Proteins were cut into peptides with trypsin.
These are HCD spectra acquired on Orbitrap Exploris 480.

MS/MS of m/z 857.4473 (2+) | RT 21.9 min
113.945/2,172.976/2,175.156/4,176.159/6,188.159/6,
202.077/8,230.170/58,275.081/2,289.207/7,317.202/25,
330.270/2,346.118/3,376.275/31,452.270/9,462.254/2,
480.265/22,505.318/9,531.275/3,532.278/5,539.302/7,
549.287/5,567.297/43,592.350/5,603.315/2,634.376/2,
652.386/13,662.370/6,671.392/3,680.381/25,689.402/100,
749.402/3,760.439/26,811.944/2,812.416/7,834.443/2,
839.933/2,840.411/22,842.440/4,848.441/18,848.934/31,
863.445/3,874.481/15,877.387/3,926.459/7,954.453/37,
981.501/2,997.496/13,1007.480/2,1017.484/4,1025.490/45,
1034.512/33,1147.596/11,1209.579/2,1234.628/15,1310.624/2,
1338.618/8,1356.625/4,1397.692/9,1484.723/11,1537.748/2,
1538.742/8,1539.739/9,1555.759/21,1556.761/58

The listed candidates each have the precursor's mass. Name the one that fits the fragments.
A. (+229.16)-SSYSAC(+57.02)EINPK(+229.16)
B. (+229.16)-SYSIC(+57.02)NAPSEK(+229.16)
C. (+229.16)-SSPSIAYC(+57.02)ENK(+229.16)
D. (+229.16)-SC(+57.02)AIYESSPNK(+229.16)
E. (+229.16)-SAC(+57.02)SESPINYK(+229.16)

(+229.16)-SYSIC(+57.02)NAPSEK(+229.16) (B). How many b and y ions does each candidate match? 6 for A, 19 for B, 4 for C, 4 for D and 4 for E.

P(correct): 99%
Labelled peaks: y(1) at 376.275 | y(2) at 505.318 | y(3) at 592.350 | y(4) at 689.402 | y(5) at 760.439 | y(6) at 874.481 | y(7) at 1034.512 | y(8) at 1147.596 | y(9) at 1234.628 | y(10) at 1397.692 | b(1) at 317.202 | b(2) at 480.265 | b(3) at 567.297 | b(4) at 680.381 | b(5) at 840.411 | b(6) at 954.453 | b(7) at 1025.490 | b(9) at 1209.579 | b(10) at 1338.618 | y(4)-18 at 671.392 | y(7)-17 at 1017.484 | b(2)-18 at 462.254 | b(3)-18 at 549.287 | b(4)-18 at 662.370 | b(7)-18 at 1007.480 | a(1) at 289.207 | a(2) at 452.270 | a(3) at 539.302 | a(4) at 652.386 | a(5) at 812.416 | a(6) at 926.459 | a(7) at 997.496 | a(10) at 1310.624 | precursor-18(2+) at 848.441 | precursor-17(2+) at 848.934 | int(C(+57.02)N) at 275.081 | int(C(+57.02)NA) at 346.118 | whole tag at 230.170